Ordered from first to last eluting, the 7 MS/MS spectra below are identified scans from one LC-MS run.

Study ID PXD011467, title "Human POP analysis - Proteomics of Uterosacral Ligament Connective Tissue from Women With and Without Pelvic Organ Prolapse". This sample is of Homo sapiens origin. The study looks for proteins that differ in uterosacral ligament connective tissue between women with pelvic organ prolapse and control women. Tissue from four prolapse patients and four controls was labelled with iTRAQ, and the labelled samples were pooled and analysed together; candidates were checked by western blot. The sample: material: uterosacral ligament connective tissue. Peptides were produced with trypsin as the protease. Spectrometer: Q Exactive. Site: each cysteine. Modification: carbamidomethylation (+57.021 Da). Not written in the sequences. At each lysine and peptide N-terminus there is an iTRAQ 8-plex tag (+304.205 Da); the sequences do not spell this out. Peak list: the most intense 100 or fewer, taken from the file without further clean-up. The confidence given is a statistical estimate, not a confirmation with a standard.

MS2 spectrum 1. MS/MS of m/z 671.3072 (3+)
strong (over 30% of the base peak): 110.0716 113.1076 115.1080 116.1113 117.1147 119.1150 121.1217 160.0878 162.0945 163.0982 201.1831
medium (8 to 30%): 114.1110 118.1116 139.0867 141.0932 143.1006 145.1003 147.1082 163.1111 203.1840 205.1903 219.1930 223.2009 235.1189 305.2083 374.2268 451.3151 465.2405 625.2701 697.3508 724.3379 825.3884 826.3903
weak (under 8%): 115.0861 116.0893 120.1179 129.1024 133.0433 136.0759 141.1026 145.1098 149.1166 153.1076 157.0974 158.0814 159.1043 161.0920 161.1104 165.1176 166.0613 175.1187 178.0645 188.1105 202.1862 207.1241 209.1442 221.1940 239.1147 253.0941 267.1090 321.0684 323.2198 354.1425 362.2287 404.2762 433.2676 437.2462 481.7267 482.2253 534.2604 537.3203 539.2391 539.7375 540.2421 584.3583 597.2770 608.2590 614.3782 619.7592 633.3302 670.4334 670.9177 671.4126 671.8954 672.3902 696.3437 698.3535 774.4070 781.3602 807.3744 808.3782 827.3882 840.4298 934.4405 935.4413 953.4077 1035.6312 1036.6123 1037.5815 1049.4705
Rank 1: CCVTHDCCYK isolated at M+1 (prob. 0.99)
Modified residues: only the fixed ones; Calculated monoisotopic mass: 2009.9041 Da; Cleavages seen: 9 of 9; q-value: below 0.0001; Species: Homo sapiens
Explained peaks: [(110.0716, "imm H"), (113.1076, "tag reporter"), (114.1110, "tag reporter"), (115.1080, "tag reporter"), (116.1113, "tag reporter"), (117.1147, "tag reporter"), (118.1116, "tag reporter"), (119.1150, "tag reporter"), (120.1179, "tag reporter"), (121.1217, "tag reporter"), (133.0433, "imm C(cam)"), (136.0759, "imm Y"), (305.2083, "tag ion"), (437.2462, "a1"), (451.3151, "y1"), (465.2405, "b1"), (481.7267, "b5 2+"), (482.2253, "b5 2+ iso1"), (539.2391, "b6 2+"), (539.7375, "b6 2+ iso1"), (540.2421, "b6 2+ iso2"), (597.2770, "a2"), (614.3782, "y2"), (625.2701, "b2"), (696.3437, "a3"), (697.3508, "a3 iso1"), (698.3535, "a3 iso2"), (724.3379, "b3"), (774.4070, "y3"), (807.3744, "b4-H2O"), (808.3782, "b4-H2O iso1"), (825.3884, "b4"), (826.3903, "b4 iso1"), (827.3882, "b4 iso2"), (934.4405, "y4"), (935.4413, "y4 iso1"), (1049.4705, "y5")]

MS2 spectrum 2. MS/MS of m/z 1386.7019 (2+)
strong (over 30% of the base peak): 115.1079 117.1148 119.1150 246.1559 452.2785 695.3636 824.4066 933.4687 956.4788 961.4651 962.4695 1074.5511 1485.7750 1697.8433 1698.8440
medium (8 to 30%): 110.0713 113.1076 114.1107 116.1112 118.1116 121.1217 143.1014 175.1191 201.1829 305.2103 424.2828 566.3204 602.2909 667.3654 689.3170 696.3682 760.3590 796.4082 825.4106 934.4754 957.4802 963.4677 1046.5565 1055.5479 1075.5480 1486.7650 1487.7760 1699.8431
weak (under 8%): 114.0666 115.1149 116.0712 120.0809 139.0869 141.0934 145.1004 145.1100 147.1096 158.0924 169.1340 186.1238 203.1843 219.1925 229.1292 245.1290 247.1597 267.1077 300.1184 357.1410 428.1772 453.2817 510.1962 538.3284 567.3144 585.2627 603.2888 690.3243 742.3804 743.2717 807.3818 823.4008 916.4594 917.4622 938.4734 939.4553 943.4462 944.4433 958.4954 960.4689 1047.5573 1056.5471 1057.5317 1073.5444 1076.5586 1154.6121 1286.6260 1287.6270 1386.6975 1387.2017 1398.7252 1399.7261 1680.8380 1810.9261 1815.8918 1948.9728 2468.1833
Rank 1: FNEEHIPDSPFVVPVASPSGDAR isolated at M+1 (prob. 0.99)
Modified residues: only the fixed ones; Calculated monoisotopic mass: 2770.3869 Da; Cleavages seen: 16 of 22; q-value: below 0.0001; Species: Homo sapiens
Explained peaks: [(110.0713, "imm H"), (113.1076, "tag reporter"), (114.1107, "tag reporter"), (115.1079, "tag reporter"), (115.1149, "tag reporter"), (116.1112, "tag reporter"), (117.1148, "tag reporter"), (118.1116, "tag reporter"), (119.1150, "tag reporter"), (121.1217, "tag reporter"), (158.0924, "y1-NH3"), (175.1191, "y1"), (229.1292, "y2-NH3"), (245.1290, "int. PF"), (246.1559, "y2"), (247.1597, "y2 iso1"), (267.1077, "int. EH"), (300.1184, "int. PDS"), (305.2103, "tag ion"), (357.1410, "int. PSGD"), (424.2828, "a1"), (428.1772, "int. PSGDA"), (452.2785, "b1"), (453.2817, "b1 iso1"), (510.1962, "int. NEEH"), (538.3284, "a2"), (566.3204, "b2"), (585.2627, "y6-NH3"), (602.2909, "y6"), (603.2888, "y6 iso1"), (667.3654, "a3"), (689.3170, "y7"), (690.3243, "y7 iso1"), (695.3636, "b3"), (696.3682, "b3 iso1"), (760.3590, "y8"), (796.4082, "a4"), (807.3818, "b4-NH3"), (824.4066, "b4"), (825.4106, "b4 iso1"), (933.4687, "a5"), (934.4754, "a5 iso1"), (938.4734, "y10-H2O"), (939.4553, "y10-NH3"), (943.4462, "b5-H2O"), (944.4433, "b5-NH3"), (956.4788, "y10"), (957.4802, "y10 iso1"), (961.4651, "b5"), (962.4695, "b5 iso1"), (963.4677, "b5 iso2"), (1046.5565, "a6"), (1047.5573, "a6 iso1"), (1055.5479, "y11"), (1056.5471, "y11 iso1"), (1057.5317, "b6-NH3"), (1074.5511, "b6"), (1075.5480, "b6 iso1"), (1076.5586, "b6 iso2"), (1154.6121, "y12"), (1286.6260, "b8"), (1287.6270, "b8 iso1"), (1398.7252, "y14"), (1399.7261, "y14 iso1"), (1485.7750, "y15"), (1680.8380, "y17-NH3"), (1697.8433, "y17"), (1698.8440, "y17 iso1"), (1699.8431, "y17 iso2"), (1810.9261, "y18"), (1815.8918, "b13")]

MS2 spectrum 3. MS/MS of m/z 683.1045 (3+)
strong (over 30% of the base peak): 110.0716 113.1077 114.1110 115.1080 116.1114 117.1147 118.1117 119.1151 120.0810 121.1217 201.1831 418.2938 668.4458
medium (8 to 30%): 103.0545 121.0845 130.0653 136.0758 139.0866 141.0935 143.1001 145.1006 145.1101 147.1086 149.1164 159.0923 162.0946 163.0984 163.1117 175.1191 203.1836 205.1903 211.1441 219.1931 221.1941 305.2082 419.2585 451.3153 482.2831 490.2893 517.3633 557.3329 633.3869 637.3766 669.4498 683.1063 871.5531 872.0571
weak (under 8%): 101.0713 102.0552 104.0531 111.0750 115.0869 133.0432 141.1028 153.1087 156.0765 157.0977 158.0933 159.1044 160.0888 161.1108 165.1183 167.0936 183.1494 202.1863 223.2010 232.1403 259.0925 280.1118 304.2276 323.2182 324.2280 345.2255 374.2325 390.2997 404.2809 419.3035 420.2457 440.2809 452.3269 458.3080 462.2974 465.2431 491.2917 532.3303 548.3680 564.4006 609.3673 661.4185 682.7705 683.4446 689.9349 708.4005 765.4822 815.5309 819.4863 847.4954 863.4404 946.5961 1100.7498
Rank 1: LVSGWVKPIIIGR isolated at M+1 (prob. 0.99)
Modified residues: only the fixed ones; Calculated monoisotopic mass: 2045.2975 Da; Cleavages seen: 10 of 12; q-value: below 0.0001; Species: Homo sapiens
Explained peaks: [(113.1077, "tag reporter"), (114.1110, "tag reporter"), (115.1080, "tag reporter"), (116.1114, "tag reporter"), (117.1147, "tag reporter"), (118.1117, "tag reporter"), (119.1151, "tag reporter"), (121.1217, "tag reporter"), (158.0933, "y1-NH3"), (159.0923, "imm W"), (175.1191, "y1"), (232.1403, "y2"), (324.2280, "int. PII"), (345.2255, "y3"), (390.2997, "a1"), (418.2938, "b1"), (458.3080, "y4"), (517.3633, "b2"), (661.4185, "b4"), (668.4458, "y6"), (669.4498, "y6 iso1"), (682.7705, "parent 3+"), (683.1063, "parent 3+ iso1"), (683.4446, "parent 3+ iso2"), (689.9349, "b7 2+"), (765.4822, "y11 2+"), (847.4954, "b5"), (1100.7498, "y7")]

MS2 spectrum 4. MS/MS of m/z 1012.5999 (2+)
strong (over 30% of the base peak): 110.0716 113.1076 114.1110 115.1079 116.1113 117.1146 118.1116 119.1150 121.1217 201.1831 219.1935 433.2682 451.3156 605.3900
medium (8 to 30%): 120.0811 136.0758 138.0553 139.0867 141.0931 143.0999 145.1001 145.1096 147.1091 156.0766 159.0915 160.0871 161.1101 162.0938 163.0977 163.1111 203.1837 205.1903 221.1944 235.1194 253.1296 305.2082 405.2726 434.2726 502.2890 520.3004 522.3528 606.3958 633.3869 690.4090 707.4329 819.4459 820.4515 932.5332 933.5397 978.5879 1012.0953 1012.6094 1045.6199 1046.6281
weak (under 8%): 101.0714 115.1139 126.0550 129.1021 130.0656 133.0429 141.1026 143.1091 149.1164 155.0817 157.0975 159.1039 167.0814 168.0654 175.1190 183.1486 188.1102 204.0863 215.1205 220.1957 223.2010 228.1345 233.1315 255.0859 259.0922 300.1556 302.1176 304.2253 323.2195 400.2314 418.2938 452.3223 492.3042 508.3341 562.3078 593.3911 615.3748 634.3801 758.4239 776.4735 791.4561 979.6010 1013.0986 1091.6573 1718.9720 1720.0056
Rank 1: QSLGELIGTLNAAK isolated at M+1 (prob. 0.99)
Modified residues: only the fixed ones; Calculated monoisotopic mass: 2022.1935 Da; Cleavages seen: 11 of 13; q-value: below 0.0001; Species: Homo sapiens
Explained peaks: [(101.0714, "imm Q"), (113.1076, "tag reporter"), (114.1110, "tag reporter"), (115.1079, "tag reporter"), (115.1139, "tag reporter"), (116.1113, "tag reporter"), (117.1146, "tag reporter"), (118.1116, "tag reporter"), (119.1150, "tag reporter"), (121.1217, "tag reporter"), (300.1556, "int. LGE"), (405.2726, "a1"), (433.2682, "b1"), (434.2726, "b1 iso1"), (451.3156, "y1"), (452.3223, "y1 iso1"), (492.3042, "a2"), (502.2890, "b2-H2O"), (520.3004, "b2"), (522.3528, "y2"), (593.3911, "y3"), (605.3900, "a3"), (606.3958, "a3 iso1"), (615.3748, "b3-H2O"), (633.3869, "b3"), (690.4090, "b4"), (707.4329, "y4"), (791.4561, "a5"), (819.4459, "b5"), (820.4515, "b5 iso1"), (932.5332, "b6"), (933.5397, "b6 iso1"), (978.5879, "y7"), (1012.0953, "parent 2+"), (1045.6199, "b7"), (1046.6281, "b7 iso1"), (1091.6573, "y8")]

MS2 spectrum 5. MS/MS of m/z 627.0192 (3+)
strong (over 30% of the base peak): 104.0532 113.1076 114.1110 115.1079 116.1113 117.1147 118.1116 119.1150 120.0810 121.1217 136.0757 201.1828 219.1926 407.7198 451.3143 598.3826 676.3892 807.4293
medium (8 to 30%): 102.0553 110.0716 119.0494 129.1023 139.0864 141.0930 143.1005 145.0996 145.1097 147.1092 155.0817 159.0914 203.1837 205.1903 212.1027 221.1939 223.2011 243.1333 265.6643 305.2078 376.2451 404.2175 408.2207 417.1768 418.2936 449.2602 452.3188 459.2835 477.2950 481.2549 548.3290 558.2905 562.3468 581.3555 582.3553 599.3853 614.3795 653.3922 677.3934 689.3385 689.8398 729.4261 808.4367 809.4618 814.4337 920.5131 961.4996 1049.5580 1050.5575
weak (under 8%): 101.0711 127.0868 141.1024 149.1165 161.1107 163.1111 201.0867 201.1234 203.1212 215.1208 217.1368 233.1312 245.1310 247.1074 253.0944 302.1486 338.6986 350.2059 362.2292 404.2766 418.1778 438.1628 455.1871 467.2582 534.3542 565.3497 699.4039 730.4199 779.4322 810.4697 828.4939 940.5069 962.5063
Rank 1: ATAQMLEVMFK isolated at M+2 (prob. 0.99)
Modified residues: only the fixed ones; Calculated monoisotopic mass: 1876.0412 Da; Cleavages seen: 10 of 10; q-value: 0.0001; Species: Homo sapiens
Explained peaks: [(101.0711, "imm Q"), (102.0553, "imm E"), (104.0532, "imm M"), (113.1076, "tag reporter"), (114.1110, "tag reporter"), (115.1079, "tag reporter"), (116.1113, "tag reporter"), (117.1147, "tag reporter"), (118.1116, "tag reporter"), (119.1150, "tag reporter"), (121.1217, "tag reporter"), (376.2451, "b1"), (451.3143, "y1"), (452.3188, "y1 iso1"), (459.2835, "b2-H2O"), (477.2950, "b2"), (548.3290, "b3"), (581.3555, "y2-NH3"), (582.3553, "y2-NH3 iso1"), (598.3826, "y2"), (599.3853, "y2 iso1"), (676.3892, "b4"), (677.3934, "b4 iso1"), (729.4261, "y3"), (779.4322, "a5"), (807.4293, "b5"), (808.4367, "b5 iso1"), (828.4939, "y4"), (920.5131, "b6"), (940.5069, "y5-NH3"), (1049.5580, "b7"), (1050.5575, "b7 iso1")]

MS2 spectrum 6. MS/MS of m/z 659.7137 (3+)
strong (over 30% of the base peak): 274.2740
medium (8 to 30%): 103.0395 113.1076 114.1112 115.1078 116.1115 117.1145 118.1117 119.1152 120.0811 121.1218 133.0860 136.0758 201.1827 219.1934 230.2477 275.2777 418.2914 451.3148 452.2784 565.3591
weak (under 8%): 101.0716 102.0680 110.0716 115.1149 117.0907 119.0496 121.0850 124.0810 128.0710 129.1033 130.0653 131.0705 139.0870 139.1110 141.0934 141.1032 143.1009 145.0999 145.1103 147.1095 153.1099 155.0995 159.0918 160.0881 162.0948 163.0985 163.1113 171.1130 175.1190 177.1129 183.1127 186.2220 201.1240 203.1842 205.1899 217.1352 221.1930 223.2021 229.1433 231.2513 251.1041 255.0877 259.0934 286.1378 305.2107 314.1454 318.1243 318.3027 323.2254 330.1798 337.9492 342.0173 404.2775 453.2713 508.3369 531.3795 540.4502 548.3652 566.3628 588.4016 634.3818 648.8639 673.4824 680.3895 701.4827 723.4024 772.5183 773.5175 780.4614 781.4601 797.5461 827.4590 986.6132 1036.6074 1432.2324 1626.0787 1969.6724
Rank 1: LIGLAVDYFDGGK isolated at M+1 (prob. 0.99)
Modified residues: only the fixed ones; Calculated monoisotopic mass: 1975.1240 Da; Cleavages seen: 11 of 12; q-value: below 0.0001; Species: Homo sapiens
Explained peaks: [(113.1076, "tag reporter"), (114.1112, "tag reporter"), (115.1078, "tag reporter"), (115.1149, "tag reporter"), (116.1115, "tag reporter"), (117.1145, "tag reporter"), (118.1117, "tag reporter"), (119.1152, "tag reporter"), (121.1218, "tag reporter"), (136.0758, "imm Y"), (286.1378, "int. AVD"), (305.2107, "tag ion"), (418.2914, "b1"), (451.3148, "y1"), (508.3369, "y2"), (531.3795, "b2"), (565.3591, "y3"), (566.3628, "y3 iso1"), (588.4016, "b3"), (680.3895, "y4"), (701.4827, "b4"), (772.5183, "b5"), (773.5175, "b5 iso1"), (827.4590, "y5"), (986.6132, "b7")]

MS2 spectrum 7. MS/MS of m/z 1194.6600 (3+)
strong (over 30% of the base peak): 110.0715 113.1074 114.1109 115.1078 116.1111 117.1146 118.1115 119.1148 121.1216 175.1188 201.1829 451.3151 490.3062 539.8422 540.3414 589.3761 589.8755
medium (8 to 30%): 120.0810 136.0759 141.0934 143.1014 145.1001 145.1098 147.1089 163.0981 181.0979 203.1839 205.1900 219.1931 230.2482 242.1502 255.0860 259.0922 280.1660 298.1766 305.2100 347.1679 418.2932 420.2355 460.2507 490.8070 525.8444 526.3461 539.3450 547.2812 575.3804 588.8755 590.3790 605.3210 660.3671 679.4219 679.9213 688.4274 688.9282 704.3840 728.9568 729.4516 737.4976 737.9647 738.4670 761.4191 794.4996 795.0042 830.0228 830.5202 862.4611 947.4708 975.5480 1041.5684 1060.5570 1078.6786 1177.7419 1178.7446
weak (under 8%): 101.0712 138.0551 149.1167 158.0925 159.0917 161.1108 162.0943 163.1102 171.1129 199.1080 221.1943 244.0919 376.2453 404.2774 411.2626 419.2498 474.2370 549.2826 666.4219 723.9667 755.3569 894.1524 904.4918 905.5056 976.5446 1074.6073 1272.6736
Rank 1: KQNVVPTVLALGSDVDM(ox)DVLTTLSLGDR isolated at M+1 (prob. 0.99)
Modified residues: oxidation on M17; Calculated monoisotopic mass: 3579.9643 Da; Cleavages seen: 17 of 27; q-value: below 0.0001; Species: Homo sapiens
Explained peaks: [(101.0712, "imm Q"), (113.1074, "tag reporter"), (114.1109, "tag reporter"), (115.1078, "tag reporter"), (116.1111, "tag reporter"), (117.1146, "tag reporter"), (118.1115, "tag reporter"), (119.1148, "tag reporter"), (121.1216, "tag reporter"), (158.0925, "y1-NH3"), (171.1129, "int. LG"), (175.1188, "y1"), (181.0979, "int. PT-H2O"), (199.1080, "int. PT"), (242.1502, "int. ALG"), (280.1660, "int. VPT-H2O"), (298.1766, "int. VPT"), (305.2100, "tag ion"), (347.1679, "y3"), (411.2626, "int. PTVL"), (460.2507, "y4"), (490.3062, "b3 2+"), (490.8070, "b3 2+ iso1"), (539.8422, "b4 2+"), (540.3414, "b4 2+ iso1"), (547.2812, "y5"), (589.3761, "b5 2+"), (589.8755, "b5 2+ iso1"), (590.3790, "b5 2+ iso2"), (660.3671, "y6"), (679.4219, "b7-H2O 2+"), (679.9213, "b7-H2O 2+ iso1"), (688.4274, "b7 2+"), (688.9282, "b7 2+ iso1"), (728.9568, "b8-H2O 2+"), (737.4976, "b1"), (737.9647, "b8 2+"), (738.4670, "b8 2+ iso1"), (761.4191, "y7"), (794.4996, "b9 2+"), (795.0042, "b9 2+ iso1"), (830.0228, "b10 2+"), (830.5202, "b10 2+ iso1"), (862.4611, "y8"), (975.5480, "y9"), (976.5446, "y9 iso1"), (1074.6073, "y10"), (1078.6786, "b4"), (1177.7419, "b5"), (1178.7446, "b5 iso1"), (1272.6736, "y12-CH4SO")]